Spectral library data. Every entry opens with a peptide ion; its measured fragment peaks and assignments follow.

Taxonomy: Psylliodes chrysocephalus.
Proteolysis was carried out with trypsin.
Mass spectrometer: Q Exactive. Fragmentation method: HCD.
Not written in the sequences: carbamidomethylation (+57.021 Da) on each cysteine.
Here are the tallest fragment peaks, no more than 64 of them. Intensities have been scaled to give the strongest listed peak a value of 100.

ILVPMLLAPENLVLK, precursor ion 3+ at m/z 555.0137
120.081 21
129.102 10 y1-H2O
130.086 8 y1-NH3
136.076 8
147.113 13 y1
153.102 5
157.133 2
183.149 3
185.165 7 int. LV-CO
197.128 8 int. VP
199.107 5 int. PE-CO
199.180 31 a2
201.105 14 int. PM-CO
201.124 4
213.160 5 int. LV
215.138 3
227.103 8 int. PE
227.175 40 b2
229.100 30 int. PM
229.155 11
246.127 3
260.197 9 y2
298.212 3 int. LLA
305.093 3
305.131 3
314.189 3
326.243 8 b3
327.203 5 int. NLV
328.168 3 int. VPM
334.215 2
341.145 20 int. PEN
342.184 47 int. PML
359.265 8 y3
390.756 3
406.747 100 y7^2
423.297 5 b4
426.234 8
427.272 7
441.251 8 int. LVPM
442.265 10 y8^2
454.230 24 int. PENL
455.271 33 int. PMLL
525.305 9
526.303 13 int. PMLLA
536.268 6
553.299 23 int. PENLV
568.353 29
586.388 10 y5
624.335 5
639.401 13
649.361 4
666.382 6 int. PENLVL
667.421 47 b6
669.416 5
681.439 9
715.439 13 y6
775.433 2
780.504 7 b7
812.488 94 y7
867.386 2
883.526 25 y8
996.619 9
997.606 5
1109.695 3 y10
Estimated probability: 0.99

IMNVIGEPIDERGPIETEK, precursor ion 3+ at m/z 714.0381
147.113 8 y1
159.092 78
169.134 11
170.060 6
173.128 100
186.123 13
187.087 4
201.123 19
204.134 27
214.119 7
217.137 19 a2
245.132 9 b2
246.091 6
258.145 11 y2-H2O
285.087 13
302.113 11
327.203 4 int. NVI
345.160 6 int. MNV
359.175 20 b3
367.198 34
377.203 4 y3
400.114 4
414.126 3
417.140 5
430.249 8 a4
458.242 7 b4
477.245 6
478.231 10
495.256 22
529.777 4 y9^2
596.256 6
596.755 8
604.766 19
605.266 28
608.340 9
613.278 8
613.778 14
692.360 22 y12^2
695.372 11
756.881 4 y13^2
762.380 5
763.385 6
785.392 37 y14^2
809.414 9 b15-NH3^2
841.934 40 y15^2
890.417 4
891.449 12
891.973 6
892.438 8
924.443 21
948.489 16 y17^2
1004.499 5
1005.521 11
1013.997 3
1022.441 3
1039.469 32
1040.472 34
1058.540 4 y9
1168.607 6
1209.530 4
1225.549 31
1226.553 42
1383.700 6 y12
1569.755 3
Estimated probability: 0.99

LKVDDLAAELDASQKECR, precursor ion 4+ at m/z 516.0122
169.133 15
173.092 21
175.119 19 y1
185.128 9
185.165 15
187.144 25
196.144 22
197.129 41
199.180 11
201.087 26
201.123 12
214.155 41
215.139 25
224.138 18
225.123 16
227.175 11
229.118 11
231.098 48
242.150 19
255.145 31
267.150 8
272.172 32
295.177 8
296.160 20
298.212 15
300.155 9 int. DLA
313.187 8
322.186 26
328.703 19
330.128 10 int. VDD
331.187 45
335.148 25 y2
340.151 11
346.186 9
353.181 10
359.698 22
404.192 21 y6^2
439.711 44 y7^2
451.230 21
464.189 18 y3
467.262 23
497.224 55 y8^2
506.783 100
553.766 86 y9^2
564.315 15
571.309 41 b5
592.287 27 y4
609.282 29 y10-H2O^2
614.324 9
618.287 61 y10^2
642.344 13
653.805 81 y11^2
661.365 37
684.394 38 b6
689.327 20 y12^2
718.387 55
720.353 12 y5
736.396 8
755.427 21 b7
789.426 95
807.379 25 y6
816.446 12
878.410 22 y7
993.439 26 y8
Estimated probability: 0.99

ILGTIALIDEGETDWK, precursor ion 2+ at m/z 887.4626
129.102 17 y1-H2O
130.086 7 y1-NH3
136.075 7
147.113 13 y1
159.076 6 int. GT
159.092 8 Imm-W
175.119 7
185.128 7 int. IA
199.180 72 a2
215.139 9 int. TI
227.175 61 b2
254.150 32 int. LGT-H2O
272.160 24 int. LGT
284.197 20 b3
286.114 7
298.212 14 int. IAL
325.187 14
333.192 40 y2
339.239 18
340.220 10
341.218 7
343.197 28 int. GTIA
357.249 15 a4
367.234 70 b4-H2O
385.244 47 b4
411.297 6 int. IALI
428.287 10
438.271 37
448.218 14 y3
452.321 12
456.281 38
470.335 14 a5
480.318 18 b5-H2O
498.328 7 b5
523.358 6
524.340 10
541.372 10 a6
549.267 24 y4
551.355 43 b6-H2O
569.365 30 b6
647.213 7
664.440 17 b7-H2O
678.309 6 y5
682.453 9 b7
735.331 32 y6
760.293 8
761.329 7
814.088 6
814.430 8
846.364 9 y7-H2O
864.374 30 y7
873.384 7
874.421 10
944.416 8
978.431 8
979.399 74 y8
1021.482 6
1092.485 83 y9
1149.554 8
1205.568 64 y10
1258.598 6 y11-H2O
1276.606 100 y11
1389.695 28 y12
1547.759 39 y14
Estimated probability: 0.90